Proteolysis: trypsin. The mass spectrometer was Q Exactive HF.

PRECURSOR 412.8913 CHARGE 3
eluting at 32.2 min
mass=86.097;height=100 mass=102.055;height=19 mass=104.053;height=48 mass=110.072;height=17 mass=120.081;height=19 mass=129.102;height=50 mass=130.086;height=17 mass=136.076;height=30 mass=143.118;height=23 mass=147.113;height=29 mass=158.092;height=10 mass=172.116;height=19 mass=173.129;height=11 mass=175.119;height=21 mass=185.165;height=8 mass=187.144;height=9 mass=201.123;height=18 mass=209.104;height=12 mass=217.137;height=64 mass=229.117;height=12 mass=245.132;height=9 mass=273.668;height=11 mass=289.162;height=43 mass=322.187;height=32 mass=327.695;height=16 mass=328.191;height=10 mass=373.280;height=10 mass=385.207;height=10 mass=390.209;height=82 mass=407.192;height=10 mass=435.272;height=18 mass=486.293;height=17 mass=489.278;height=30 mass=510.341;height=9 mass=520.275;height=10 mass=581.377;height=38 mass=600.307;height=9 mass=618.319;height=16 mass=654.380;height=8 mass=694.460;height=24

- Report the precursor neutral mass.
  1235.652 Da, found by subtracting 1.00728 from the m/z and multiplying the difference by 3.

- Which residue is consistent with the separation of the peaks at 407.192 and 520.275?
  The residue mass of leucine or isoleucine (L/I) is 113.084, which matches the gap of 113.083.

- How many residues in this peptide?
  11 residues in total.

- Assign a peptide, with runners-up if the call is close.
  YKDIVEVTGGR, probability 0.99

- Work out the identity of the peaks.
  86.10 imm L/I | 102.06 imm E | 136.08 imm Y | 158.09 y1-NH3 | 175.12 y1 | 289.16 y3 | 390.21 y4 | 407.19 b3 | 489.28 y5 | 520.28 b4 | 600.31 y6-H2O | 618.32 y6

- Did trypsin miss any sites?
  The missed-cleavage count is 1, with no cut after K2.

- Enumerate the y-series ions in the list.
  y1, y3, y4, y5 and y6.